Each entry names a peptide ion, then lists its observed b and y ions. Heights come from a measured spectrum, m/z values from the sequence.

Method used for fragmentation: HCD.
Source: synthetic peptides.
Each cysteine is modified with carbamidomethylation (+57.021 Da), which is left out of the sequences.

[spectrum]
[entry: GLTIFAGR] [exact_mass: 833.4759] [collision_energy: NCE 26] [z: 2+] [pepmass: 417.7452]
[450.246,100] = y_4
[664.378,47] = y_6
[563.330,31] = y_5
[171.113,17] = b_2
[272.160,16] = b_3
[303.178,14] = y_3
[232.140,4] = y_2
[282.169,3] = y_5++
[332.692,3] = y_6++
[175.119,2] = y_1

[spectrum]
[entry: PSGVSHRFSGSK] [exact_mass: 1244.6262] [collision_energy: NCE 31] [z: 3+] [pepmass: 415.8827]
[574.794,100] = y_11++
[531.278,32] = y_10++
[453.233,28] = y_8++
[147.113,26] = y_1
[905.459,23] = y_8
[185.092,13] = b_2
[502.767,11] = y_9++
[818.427,11] = y_7
[409.717,10] = y_7++
[234.145,9] = y_2
[681.368,7] = y_6
[506.752,6] = b_10++
[242.114,5] = b_3
[525.267,5] = y_5
[550.268,4] = b_11++
[1004.527,4] = y_9
[378.198,3] = y_4

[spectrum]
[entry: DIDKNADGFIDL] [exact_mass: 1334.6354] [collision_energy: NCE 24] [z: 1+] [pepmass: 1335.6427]
[772.347,100] = b_7
[1204.548,70] = b_11
[1089.521,61] = b_10
[976.437,37] = b_9
[657.320,20] = b_6
[992.505,14] = y_9
[586.283,13] = b_5
[864.410,13] = y_8
[1107.532,13] = y_10
[1220.616,9] = y_11
[472.240,8] = b_4
[829.369,5] = b_8

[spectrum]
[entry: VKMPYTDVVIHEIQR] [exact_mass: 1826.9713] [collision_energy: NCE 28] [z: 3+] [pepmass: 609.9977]
[735.391,100] = y_12++
[800.911,64] = y_13++
[228.171,21] = b_2
[359.211,18] = b_3
[682.363,16] = y_5
[795.447,12] = y_6
[894.516,9] = y_7
[545.304,8] = y_4
[605.333,8] = y_10++
[686.865,8] = y_11++
[175.119,5] = y_1
[341.685,4] = y_5++
[864.959,4] = y_14++
[398.227,3] = y_6++
[416.262,3] = y_3
[497.296,3] = y_8++
[1108.611,3] = y_9
[1209.659,3] = y_10
[1372.722,3] = y_11
[303.178,2] = y_2
[554.809,2] = y_9++
[835.402,2] = b_7
[934.470,2] = b_8
[993.584,2] = y_8
[1033.539,2] = b_9
[706.866,1] = b_12++
[763.408,1] = b_13++

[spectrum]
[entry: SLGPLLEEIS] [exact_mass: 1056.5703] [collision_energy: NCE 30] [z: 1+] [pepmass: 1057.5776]
[468.282,100] = b_5
[839.451,85] = b_8
[581.366,68] = b_6
[710.408,51] = b_7
[800.440,31] = y_7
[355.198,27] = b_4
[952.535,19] = b_9
[857.461,16] = y_8
[258.145,15] = b_3
[201.123,10] = b_2
[219.134,9] = y_2
[590.303,9] = y_5
[348.177,7] = y_3
[477.219,5] = y_4
[106.050,4] = y_1

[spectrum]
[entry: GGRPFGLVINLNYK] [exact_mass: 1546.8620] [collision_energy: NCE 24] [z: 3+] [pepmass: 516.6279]
[685.378,100] = b_7
[764.430,92] = y_6
[651.346,77] = y_5
[784.446,73] = b_8
[392.727,29] = b_8++
[343.193,25] = b_7++
[382.719,21] = y_6++
[537.303,18] = y_4
[863.499,18] = y_7
[572.294,17] = b_6
[424.219,9] = y_3
[432.253,7] = y_7++
[449.269,7] = b_9++
[517.306,6] = y_9++
[310.176,4] = y_2
[147.113,3] = y_1
[897.531,3] = b_9
[271.151,2] = b_3
[506.290,2] = b_10++
[515.273,2] = b_5
[286.651,1] = b_6++
[326.177,1] = y_5++

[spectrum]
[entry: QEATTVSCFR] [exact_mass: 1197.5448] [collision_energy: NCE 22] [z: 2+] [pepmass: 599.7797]
[569.250,100] = y_4
[769.366,50] = y_6
[941.451,44] = y_8
[668.318,40] = y_5
[258.108,29] = b_2
[870.414,25] = y_7
[329.146,12] = b_3
[482.218,12] = y_3
[435.711,10] = y_7++
[430.193,9] = b_4
[175.119,8] = y_1
[322.187,4] = y_2
[630.309,4] = b_6
[1070.494,4] = y_9
[471.229,2] = y_8++

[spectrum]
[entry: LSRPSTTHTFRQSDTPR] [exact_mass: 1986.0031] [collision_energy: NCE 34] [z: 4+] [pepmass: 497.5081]
[554.281,100] = y_9++
[625.314,69] = y_16+++
[622.810,62] = y_10++
[373.219,44] = y_3
[415.543,37] = y_10+++
[743.405,31] = b_7
[503.757,25] = y_8++
[175.119,21] = y_1
[596.303,19] = y_15+++
[815.900,19] = y_14++
[449.225,15] = y_11+++
[544.269,15] = y_14+++
[642.357,15] = b_6
[430.223,12] = y_7++
[491.259,12] = b_9++
[575.278,12] = y_5
[201.123,10] = b_2
[272.172,10] = y_2
[541.309,10] = b_5
[673.334,10] = y_11++
[357.224,8] = b_3
[488.246,8] = y_4
[703.337,8] = y_6
[767.374,8] = y_13++
[440.735,6] = b_8++
[482.908,6] = y_12+++

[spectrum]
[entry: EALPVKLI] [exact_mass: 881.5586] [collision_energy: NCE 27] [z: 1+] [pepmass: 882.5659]
[569.402,100] = y_5
[751.471,90] = b_7
[373.281,46] = y_3
[510.292,20] = b_5
[638.387,17] = b_6
[682.486,13] = y_6
[314.171,9] = b_3
[411.224,9] = b_4
[201.087,8] = b_2

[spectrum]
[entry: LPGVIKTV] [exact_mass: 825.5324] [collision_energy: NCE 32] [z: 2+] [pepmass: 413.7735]
[357.231,100] = y_7++
[616.403,28] = y_6
[367.234,19] = b_4
[347.229,18] = y_3
[219.134,14] = y_2
[713.456,14] = y_7
[118.086,11] = y_1
[460.313,9] = y_4
[211.144,8] = b_2
[268.166,5] = b_3
[559.381,3] = y_5

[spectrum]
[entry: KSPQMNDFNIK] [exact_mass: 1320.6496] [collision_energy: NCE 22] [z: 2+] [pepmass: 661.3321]
[553.769,100] = y_9++
[597.285,40] = y_10++
[1106.530,20] = y_9